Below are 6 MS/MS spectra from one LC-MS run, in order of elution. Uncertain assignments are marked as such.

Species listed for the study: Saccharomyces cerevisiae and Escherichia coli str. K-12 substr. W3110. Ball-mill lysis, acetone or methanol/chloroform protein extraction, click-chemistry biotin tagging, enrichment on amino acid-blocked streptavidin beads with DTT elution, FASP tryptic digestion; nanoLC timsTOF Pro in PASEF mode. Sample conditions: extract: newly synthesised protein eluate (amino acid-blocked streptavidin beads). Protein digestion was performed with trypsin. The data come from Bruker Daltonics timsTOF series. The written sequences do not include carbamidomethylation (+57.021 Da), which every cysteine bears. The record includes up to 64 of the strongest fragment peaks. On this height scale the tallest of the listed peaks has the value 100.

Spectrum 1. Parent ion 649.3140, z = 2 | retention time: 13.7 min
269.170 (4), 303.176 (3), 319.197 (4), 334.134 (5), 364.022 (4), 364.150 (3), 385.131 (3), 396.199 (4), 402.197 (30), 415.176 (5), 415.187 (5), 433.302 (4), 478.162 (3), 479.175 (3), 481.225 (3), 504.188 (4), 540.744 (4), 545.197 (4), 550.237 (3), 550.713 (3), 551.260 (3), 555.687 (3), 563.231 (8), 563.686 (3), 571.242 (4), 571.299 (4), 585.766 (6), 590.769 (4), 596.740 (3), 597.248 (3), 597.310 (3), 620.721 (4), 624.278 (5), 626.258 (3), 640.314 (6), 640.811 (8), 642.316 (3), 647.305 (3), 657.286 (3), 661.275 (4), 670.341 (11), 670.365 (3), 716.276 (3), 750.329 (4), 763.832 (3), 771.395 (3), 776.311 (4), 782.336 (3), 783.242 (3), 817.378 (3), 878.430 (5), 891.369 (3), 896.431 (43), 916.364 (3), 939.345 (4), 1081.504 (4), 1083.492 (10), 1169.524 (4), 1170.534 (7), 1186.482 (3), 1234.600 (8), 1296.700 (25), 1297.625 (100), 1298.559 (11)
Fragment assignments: 319.197 [y3+], 670.341 [y6+], 896.431 [y8+], 1169.524 [y11+], 402.197 [b4+], 540.744 [b10++], 878.430 [y8-H2O+], 640.314 [p-H2O++], 1297.625 [p+], 640.811 [p-H2O++ isotope]
Possible peptides:
- KSADPETSYTAK 90%
Explained intensity: 47%
From protein: Histidine biosynthesis bifunctional protein HisIE (hisI, Q9S5G3)
Location: 126-137
Protein's organism: Escherichia coli
Neutral mass: 1296.613 Da

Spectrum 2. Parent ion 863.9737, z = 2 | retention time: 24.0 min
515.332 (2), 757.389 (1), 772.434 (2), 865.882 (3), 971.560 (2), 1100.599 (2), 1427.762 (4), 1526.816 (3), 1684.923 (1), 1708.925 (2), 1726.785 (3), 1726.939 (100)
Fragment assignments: 515.332 [y4+], 772.434 [y7+], 971.560 [y9+], 1100.599 [y10+], 1427.762 [y13+], 1526.816 [y14+], 1726.939 [p+]
Possible peptides:
- SLVAQQEKAAADVQLR 90%
Explained intensity: 92%
From protein: Thiol:disulfide interchange protein DsbA (dsbA, P0AEG5)
Location: 152-167
Protein's organism: Escherichia coli
Neutral mass: 1725.933 Da

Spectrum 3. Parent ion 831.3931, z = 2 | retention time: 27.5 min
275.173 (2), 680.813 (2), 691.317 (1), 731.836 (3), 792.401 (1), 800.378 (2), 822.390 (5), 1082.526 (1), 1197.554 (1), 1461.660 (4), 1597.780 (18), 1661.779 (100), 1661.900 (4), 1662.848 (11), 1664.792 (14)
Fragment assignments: 275.173 [y3+], 1082.526 [y9+], 1197.554 [y10+], 680.813 [y11++], 1461.660 [y12+], 822.390 [p-H2O++], 1661.779 [p+]
Possible peptides:
- TVTYDFERLM(+15.99)DGAK 90%
Explained intensity: 69%
From protein: Isocitrate dehydrogenase [NADP] (icd, P08200)
Location: 388-401
Protein's organism: Escherichia coli
Neutral mass: 1660.772 Da

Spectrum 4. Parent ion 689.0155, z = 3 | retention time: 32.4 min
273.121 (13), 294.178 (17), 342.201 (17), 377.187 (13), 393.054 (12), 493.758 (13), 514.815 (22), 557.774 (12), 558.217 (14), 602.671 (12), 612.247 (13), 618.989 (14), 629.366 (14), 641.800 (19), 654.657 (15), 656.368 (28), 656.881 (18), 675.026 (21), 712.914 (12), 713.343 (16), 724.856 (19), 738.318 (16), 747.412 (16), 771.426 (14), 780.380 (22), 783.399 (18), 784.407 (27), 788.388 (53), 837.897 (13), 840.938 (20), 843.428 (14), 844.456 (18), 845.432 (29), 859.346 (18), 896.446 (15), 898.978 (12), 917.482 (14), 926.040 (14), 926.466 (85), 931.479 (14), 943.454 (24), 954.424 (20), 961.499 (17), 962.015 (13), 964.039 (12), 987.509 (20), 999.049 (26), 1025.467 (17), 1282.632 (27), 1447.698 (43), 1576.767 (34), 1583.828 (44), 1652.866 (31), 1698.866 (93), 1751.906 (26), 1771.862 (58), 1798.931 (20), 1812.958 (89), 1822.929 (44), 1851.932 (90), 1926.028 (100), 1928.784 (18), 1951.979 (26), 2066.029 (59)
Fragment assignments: 294.178 [y2+], 1447.698 [y12+], 788.388 [y13++], 1851.932 [y15+], 926.466 [y15++], 377.187 [b3+], 747.412 [b6+], 1771.862 [b15+]
Possible peptides:
- NVYIKEAFDTGVRYDFK 90%
Explained intensity: 22%
From protein: Tryptophanase (tnaA, Q8XB34)
Location: 152-168
Protein's organism: Escherichia coli
Neutral mass: 2064.025 Da

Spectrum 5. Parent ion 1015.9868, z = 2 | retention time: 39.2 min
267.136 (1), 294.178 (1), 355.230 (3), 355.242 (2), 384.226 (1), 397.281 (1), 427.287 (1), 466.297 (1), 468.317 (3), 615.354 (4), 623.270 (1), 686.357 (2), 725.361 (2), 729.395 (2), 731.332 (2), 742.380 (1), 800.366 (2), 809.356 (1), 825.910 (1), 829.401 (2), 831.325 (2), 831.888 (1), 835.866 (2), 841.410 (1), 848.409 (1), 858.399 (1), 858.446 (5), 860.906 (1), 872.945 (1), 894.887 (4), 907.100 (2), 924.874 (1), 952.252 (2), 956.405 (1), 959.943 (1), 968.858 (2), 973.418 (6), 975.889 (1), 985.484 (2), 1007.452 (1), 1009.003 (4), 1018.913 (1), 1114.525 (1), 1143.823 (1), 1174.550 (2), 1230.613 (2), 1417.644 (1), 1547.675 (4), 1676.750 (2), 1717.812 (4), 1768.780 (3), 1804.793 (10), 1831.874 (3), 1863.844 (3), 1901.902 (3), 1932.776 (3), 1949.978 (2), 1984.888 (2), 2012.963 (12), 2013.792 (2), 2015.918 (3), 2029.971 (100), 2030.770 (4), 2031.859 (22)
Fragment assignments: 294.178 [y2+], 686.357 [y5+], 858.399 [y7+], 973.418 [y8+], 1676.750 [y14+], 1804.793 [y15+], 355.230 [b3+], 468.317 [b4+], 615.354 [b5+], 729.395 [b6+], 858.446 [b7+], 1230.613 [b11+], 956.405 [y8-NH3+], 841.410 [b7-NH3+]
Possible peptides:
- LIQLM(+15.99)NETVDGDYQTFK 99%
Explained intensity: 17%
From protein: Pyruvate dehydrogenase E1 component (aceE, P0AFG9)
Location: 311-327
Protein's organism: Escherichia coli
Neutral mass: 2029.959 Da

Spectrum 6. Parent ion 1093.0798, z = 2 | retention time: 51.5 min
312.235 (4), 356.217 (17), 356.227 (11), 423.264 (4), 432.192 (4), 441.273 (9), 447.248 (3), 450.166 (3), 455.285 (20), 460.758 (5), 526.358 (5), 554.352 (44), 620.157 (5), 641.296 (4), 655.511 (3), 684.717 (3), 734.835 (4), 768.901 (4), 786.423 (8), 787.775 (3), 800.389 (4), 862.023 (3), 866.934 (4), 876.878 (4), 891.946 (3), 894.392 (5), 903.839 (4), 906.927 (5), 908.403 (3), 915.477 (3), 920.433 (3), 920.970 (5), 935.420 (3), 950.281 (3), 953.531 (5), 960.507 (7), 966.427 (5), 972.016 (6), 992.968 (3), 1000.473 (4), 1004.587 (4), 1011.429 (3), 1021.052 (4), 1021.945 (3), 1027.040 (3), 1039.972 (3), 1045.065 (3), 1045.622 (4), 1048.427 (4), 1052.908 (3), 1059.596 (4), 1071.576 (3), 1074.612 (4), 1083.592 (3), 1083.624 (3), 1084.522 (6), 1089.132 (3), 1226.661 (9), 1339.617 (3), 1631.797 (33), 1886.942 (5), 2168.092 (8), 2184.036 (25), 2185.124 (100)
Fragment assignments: 1631.797 [y14+], 915.477 [y16++], 972.016 [y17++], 356.217 [b3+], 455.285 [b4+], 554.352 [b5+], 526.358 [a5+], 441.273 [internal EIVV]
Possible peptides:
- IEIVVPDDIVDTCVDTIIR 60%
Neutral mass: 2184.145 Da